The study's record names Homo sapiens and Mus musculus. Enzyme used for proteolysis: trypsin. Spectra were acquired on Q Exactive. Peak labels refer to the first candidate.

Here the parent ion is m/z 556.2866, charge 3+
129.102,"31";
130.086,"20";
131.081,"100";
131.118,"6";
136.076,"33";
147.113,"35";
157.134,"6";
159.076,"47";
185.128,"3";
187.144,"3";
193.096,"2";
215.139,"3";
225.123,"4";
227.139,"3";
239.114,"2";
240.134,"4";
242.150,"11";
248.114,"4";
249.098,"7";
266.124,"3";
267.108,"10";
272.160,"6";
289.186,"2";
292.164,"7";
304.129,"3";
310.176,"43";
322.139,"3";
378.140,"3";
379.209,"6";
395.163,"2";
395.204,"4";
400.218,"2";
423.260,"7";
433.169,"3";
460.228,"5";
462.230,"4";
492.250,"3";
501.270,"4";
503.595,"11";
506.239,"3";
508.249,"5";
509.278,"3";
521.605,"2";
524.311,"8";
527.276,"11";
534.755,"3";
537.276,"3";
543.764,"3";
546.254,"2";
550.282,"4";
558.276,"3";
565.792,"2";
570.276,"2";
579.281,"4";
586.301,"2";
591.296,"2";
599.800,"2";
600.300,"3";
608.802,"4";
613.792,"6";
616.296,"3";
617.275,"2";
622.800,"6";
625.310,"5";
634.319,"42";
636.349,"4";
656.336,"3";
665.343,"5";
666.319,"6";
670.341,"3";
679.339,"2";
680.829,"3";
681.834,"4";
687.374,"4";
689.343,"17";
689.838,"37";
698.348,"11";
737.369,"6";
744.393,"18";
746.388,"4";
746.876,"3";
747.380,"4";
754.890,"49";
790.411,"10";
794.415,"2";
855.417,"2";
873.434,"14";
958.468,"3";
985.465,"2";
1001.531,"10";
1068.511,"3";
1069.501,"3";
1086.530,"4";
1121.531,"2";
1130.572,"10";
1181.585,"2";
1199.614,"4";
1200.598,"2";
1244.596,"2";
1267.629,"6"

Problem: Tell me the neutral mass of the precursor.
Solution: Multiplying (m/z − 1.00728) by 3 gives a neutral mass of 1665.838 Da.

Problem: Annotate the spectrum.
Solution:
* 147.113 = y1
* 310.176 = y2
* 423.260 = y3
* 524.311 = y4
* 687.374 = y5
* 744.393 = y6
* 873.434 = y7
* 1001.531 = y8
* 501.270 = y8++
* 1130.572 = y9
* 565.792 = y9++
* 1267.629 = y10
* 634.319 = y10++
* 698.348 = y11++
* 754.890 = y12++
* 503.595 = y12+++
* 790.411 = y13++
* 527.276 = y13+++
* 159.076 = b2
* 272.160 = b3
* 400.218 = b4
* 537.276 = b5
* 666.319 = b6
* 794.415 = b7
* 462.230 = b8++
* 1244.596 = b11
* 622.800 = b11++
* 679.339 = b12++
* 129.102 = y1-H2O
* 130.086 = y1-NH3
* 292.164 = y2-H2O
* 670.341 = y5-NH3
* 855.417 = y7-H2O
* 625.310 = y10-H2O++
* 689.343 = y11-H2O++
* 689.838 = y11-NH3++
* 613.792 = b11-H2O++
* 131.081 = a2
* 550.282 = parent-H2O+++
* 157.134 = int. AL-CO
* 185.128 = int. AL
* 187.144 = int. TI-CO
* 215.139 = int. TI
* 239.114 = int. HE-CO
* 242.150 = int. LQ
* 249.098 = int. HE-H2O
* 266.124 = int. QH
* 267.108 = int. HE
* 304.129 = int. GYT-H2O
* 322.139 = int. GYT
* 379.209 = int. LQH
* 395.204 = int. HEK
* 508.249 = int. LQHE
* 136.076 = imm(Y)

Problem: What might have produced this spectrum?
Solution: SALQHEKEGYTIYK, near certain, 99%